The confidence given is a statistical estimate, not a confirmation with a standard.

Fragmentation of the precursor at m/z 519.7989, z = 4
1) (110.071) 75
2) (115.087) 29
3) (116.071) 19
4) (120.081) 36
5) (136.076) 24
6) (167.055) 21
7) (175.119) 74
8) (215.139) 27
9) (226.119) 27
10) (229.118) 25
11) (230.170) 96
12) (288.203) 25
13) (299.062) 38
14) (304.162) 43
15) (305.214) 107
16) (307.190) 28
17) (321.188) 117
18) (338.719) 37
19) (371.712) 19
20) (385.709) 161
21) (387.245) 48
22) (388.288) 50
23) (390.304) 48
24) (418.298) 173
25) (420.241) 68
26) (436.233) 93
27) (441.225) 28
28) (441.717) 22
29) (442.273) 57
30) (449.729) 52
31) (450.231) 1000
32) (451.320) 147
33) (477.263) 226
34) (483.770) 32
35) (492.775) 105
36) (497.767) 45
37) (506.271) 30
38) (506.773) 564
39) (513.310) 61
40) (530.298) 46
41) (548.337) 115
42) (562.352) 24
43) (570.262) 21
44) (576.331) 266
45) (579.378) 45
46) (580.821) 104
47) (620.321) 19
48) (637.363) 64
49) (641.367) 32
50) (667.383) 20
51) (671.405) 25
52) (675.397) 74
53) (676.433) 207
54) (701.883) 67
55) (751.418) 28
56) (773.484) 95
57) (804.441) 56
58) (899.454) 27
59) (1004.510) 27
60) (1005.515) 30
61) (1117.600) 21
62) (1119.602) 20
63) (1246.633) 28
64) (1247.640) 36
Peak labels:
110.07 immonium H
226.12 internal-PQ
305.21 cleaved tag
321.19 b3 2+
338.72 y3 2+
385.71 b4 2+
387.25 y4 2+
441.23 b5-H2O 2+
441.72 b5-NH3 2+
442.27 b1
450.23 b5 2+
451.32 y1
497.77 b6-H2O 2+
506.77 b6 2+
513.31 b2
562.35 y2-NH3
579.38 y2
641.37 b3
676.43 y3
773.48 y4
899.45 b5
Likeliest peptide: (+304.21)-HAQEELPPPPPQK(+304.21)
ID confidence: 99%
Calculated mass: 2075.1661 Da
Precursor mass error: +0.2 ppm
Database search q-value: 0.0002
Taxon: Homo sapiens
Likely co-fragmented peptide: (+304.21)-DGVVEITGK(+304.21)HEER, 4+, precursor 520.04. Ions: y1 175.12, y2 304.16, b2 477.26, y4 570.26, b3 576.33, b4 675.40, b5 804.44

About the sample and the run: This sample is of Homo sapiens origin. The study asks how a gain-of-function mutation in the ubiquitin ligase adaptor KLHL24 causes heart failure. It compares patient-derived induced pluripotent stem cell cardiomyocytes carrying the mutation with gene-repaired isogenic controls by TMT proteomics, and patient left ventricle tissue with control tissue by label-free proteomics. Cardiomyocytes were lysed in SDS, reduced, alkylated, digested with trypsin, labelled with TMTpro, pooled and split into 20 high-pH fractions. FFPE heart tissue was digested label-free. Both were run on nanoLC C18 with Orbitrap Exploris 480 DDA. The proteins had been digested by trypsin. Instrument = Orbitrap Exploris 480; fragmentation = HCD.